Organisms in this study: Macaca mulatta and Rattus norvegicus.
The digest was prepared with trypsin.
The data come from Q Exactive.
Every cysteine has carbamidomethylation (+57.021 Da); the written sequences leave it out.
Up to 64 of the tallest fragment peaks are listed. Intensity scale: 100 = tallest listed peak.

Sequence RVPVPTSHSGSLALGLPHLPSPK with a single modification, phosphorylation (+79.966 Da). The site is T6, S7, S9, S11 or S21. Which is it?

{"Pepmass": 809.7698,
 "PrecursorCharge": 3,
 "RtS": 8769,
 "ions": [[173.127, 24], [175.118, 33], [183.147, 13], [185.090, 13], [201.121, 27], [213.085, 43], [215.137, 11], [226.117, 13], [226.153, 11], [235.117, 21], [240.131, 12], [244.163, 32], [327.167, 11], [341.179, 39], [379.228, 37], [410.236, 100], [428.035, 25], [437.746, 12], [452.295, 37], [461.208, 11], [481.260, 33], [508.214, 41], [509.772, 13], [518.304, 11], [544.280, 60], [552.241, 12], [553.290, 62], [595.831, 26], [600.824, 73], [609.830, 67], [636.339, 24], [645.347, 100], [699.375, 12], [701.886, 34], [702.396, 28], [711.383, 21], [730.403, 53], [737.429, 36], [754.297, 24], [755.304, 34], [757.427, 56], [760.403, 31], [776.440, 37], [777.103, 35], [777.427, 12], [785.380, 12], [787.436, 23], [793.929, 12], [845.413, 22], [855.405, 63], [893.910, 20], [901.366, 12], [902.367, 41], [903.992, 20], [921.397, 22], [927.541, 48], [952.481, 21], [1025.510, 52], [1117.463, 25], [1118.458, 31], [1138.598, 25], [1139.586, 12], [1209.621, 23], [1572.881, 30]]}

When tested against b12++ at 609.830, b13++ at 645.347 and y7+ at 855.405, the placement at S21 holds and the placement at S11 does not. The ion evidence from b12++ at 609.830, b13++ at 645.347 and y7+ at 855.405 matches a modified S21 and not a modification on S9. A fit to b12++ at 609.830, b13++ at 645.347 and y7+ at 855.405 is obtained with S21 and not with S7. S21 bears the modification, and the peptide is RVPVPTSHSGSLALGLPHLPS(+79.97)PK.

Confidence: 0.99
Fragment matches: y2+ (244.163), y4+ (508.214), y7+ (855.405), y9+ (1025.510), y10+ (1138.598), y11+ (1209.621), b4+ (452.295), b7+ (737.429), b8++ (437.746), b9++ (481.260), b10++ (509.772), b11++ (553.290), b12++ (609.830), b13++ (645.347), b14++ (701.886), b15++ (730.403), b16+ (1572.881), b18++ (903.992), y2-H2O+ (226.153), y4-H3PO4+ (410.236), y7-H3PO4+ (757.427), y9-H3PO4+ (927.541), b11-H2O++ (544.280), b12-H2O++ (600.824), b13-H2O++ (636.339), precursor-H3PO4+++ (777.103), internal SL-CO (173.127), internal SL (201.121), internal PH (235.117)